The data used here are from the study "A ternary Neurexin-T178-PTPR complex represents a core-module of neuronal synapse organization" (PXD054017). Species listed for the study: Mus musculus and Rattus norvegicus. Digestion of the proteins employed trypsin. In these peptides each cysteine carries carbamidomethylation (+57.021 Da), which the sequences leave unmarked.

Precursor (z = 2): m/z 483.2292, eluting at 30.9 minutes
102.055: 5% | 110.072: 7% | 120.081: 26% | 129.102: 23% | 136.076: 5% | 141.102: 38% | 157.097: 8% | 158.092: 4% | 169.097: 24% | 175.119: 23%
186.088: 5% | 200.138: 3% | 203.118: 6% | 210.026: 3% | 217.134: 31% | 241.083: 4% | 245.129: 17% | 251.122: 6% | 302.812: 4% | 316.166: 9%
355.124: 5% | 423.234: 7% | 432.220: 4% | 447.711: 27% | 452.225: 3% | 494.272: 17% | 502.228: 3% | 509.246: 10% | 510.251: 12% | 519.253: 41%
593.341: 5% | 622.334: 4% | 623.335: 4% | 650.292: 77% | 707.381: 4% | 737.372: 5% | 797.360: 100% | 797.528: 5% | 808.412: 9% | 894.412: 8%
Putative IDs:
* APFMSQER | 99%
PTMs: none | Intensity explained: 74% | Bonds covered: 6 of 7 | Neutral mass: 964.444 Da
Fragment annotation: {"102.055": "immonium E", "120.081": "immonium F", "141.102": "a2", "158.092": "y1-NH3", "169.097": "b2", "175.119": "y1", "217.134": "int(PF-CO)", "245.129": "int(PF)", "251.122": "y4-H2O++", "316.166": "b3", "432.220": "y3", "447.711": "y7++", "502.228": "y4-NH3", "519.253": "y4", "650.292": "y5", "797.360": "y6", "894.412": "y7"}
Likely co-fragmented peptide: EENVATFR/2 at m/z 483.24, with y3 423.234, y4 494.272, y5 593.341, y6 707.381